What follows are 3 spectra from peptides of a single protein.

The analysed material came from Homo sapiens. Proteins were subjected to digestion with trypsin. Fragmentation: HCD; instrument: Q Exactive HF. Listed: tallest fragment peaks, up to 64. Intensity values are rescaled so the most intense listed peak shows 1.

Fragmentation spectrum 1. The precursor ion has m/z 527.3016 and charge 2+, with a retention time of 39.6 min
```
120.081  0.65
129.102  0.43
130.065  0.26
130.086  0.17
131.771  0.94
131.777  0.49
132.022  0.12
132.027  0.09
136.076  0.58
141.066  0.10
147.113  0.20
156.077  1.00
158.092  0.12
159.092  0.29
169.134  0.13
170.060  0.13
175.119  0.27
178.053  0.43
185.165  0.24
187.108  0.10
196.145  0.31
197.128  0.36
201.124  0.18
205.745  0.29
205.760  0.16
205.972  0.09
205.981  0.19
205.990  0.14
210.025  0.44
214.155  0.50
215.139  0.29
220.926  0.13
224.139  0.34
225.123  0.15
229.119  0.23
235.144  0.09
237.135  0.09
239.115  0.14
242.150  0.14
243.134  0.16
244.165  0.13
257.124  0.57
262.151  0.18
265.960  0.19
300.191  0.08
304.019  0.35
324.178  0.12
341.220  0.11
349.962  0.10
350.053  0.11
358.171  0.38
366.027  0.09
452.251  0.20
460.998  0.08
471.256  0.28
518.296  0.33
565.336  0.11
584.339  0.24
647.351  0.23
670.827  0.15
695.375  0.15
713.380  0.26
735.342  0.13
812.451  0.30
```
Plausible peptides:
- QLVEILTTH 99%
Interpreted peaks: 156.077 y1 | 257.124 y2 | 358.171 y3 | 471.256 y4 | 584.339 y5 | 713.380 y6 | 812.451 y7 | 242.150 b2 | 341.220 b3 | 239.115 y2-H2O | 695.375 y6-H2O | 224.139 b2-H2O | 225.123 b2-NH3 | 452.251 b4-H2O | 565.336 b5-H2O | 214.155 a2 | 518.296 p-H2O++

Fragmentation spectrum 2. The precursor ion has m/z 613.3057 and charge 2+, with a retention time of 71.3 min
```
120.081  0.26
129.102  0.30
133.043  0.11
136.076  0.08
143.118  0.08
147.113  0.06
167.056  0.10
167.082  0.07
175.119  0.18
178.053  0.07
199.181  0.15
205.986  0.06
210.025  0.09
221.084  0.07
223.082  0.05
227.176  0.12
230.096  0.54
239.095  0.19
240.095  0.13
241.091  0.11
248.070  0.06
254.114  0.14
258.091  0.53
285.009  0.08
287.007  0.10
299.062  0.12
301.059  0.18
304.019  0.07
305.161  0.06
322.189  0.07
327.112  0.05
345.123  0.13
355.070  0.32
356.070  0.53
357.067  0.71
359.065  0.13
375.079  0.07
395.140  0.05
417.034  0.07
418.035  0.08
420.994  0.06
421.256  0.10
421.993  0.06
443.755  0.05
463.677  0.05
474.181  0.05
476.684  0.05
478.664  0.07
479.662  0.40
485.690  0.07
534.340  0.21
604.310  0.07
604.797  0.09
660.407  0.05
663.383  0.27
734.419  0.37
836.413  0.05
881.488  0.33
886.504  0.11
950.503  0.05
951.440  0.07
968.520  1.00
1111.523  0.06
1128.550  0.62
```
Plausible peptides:
- PC(+57.02)SFAELVFR 99%
Interpreted peaks: 175.119 y1 | 322.189 y2 | 421.256 y3 | 534.340 y4 | 663.383 y5 | 734.419 y6 | 881.488 y7 | 968.520 y8 | 1128.550 y9 | 258.091 b2 | 345.123 b3 | 305.161 y2-NH3 | 950.503 y8-H2O | 1111.523 y9-NH3 | 327.112 b3-H2O | 474.181 b4-H2O | 230.096 a2 | 604.797 p-NH3++ | 248.070 int. C(+57.02)S | 395.140 int. C(+57.02)SF | 120.081 imm F | 133.043 imm C(cam)

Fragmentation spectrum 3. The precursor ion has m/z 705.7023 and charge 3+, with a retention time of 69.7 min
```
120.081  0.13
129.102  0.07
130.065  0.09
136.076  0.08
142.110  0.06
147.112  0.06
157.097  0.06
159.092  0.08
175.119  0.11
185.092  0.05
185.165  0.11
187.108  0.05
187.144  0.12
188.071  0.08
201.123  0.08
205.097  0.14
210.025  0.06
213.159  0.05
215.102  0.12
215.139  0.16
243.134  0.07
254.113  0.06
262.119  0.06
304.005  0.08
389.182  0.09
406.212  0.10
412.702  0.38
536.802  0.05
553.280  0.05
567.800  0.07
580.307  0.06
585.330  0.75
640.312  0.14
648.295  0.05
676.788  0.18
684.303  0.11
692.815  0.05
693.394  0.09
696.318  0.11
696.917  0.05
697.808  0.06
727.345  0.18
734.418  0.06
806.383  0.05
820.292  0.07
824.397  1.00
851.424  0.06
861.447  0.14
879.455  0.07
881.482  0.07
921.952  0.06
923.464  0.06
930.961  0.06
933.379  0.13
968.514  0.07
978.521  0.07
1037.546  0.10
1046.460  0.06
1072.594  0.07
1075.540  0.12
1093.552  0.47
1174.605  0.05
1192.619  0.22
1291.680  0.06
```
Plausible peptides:
- EISLHLN(+0.98)AVDVVPSSFC(+57.02)VK 95%
Interpreted peaks: 147.112 y1 | 406.212 y3 | 553.280 y4 | 640.312 y5 | 727.345 y6 | 824.397 y7 | 412.702 y7++ | 923.464 y8 | 243.134 b2 | 580.307 b5 | 693.394 b6 | 879.455 b8 | 978.521 b9 | 1093.552 b10 | 1192.619 b11 | 1291.680 b12 | 129.102 y1-H2O | 389.182 y3-NH3 | 806.383 y7-H2O | 861.447 b8-H2O | 1075.540 b10-H2O | 1174.605 b11-H2O | 215.139 a2 | 157.097 int. PS-CO | 185.092 int. PS | 187.108 int. VD-CO | 201.123 int. IS | 215.102 int. VD | 120.081 imm F

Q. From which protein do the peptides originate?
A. NACHT, LRR and PYD domains-containing protein 2 (NLRP2, Q9NX02).

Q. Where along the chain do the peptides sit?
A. QLVEILTTH (54-62), PCSFAELVFR (255-264), EISLHLNAVDVVPSSFCVK (627-645).

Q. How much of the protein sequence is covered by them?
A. Sequence coverage: 38/1062 residues, 4%.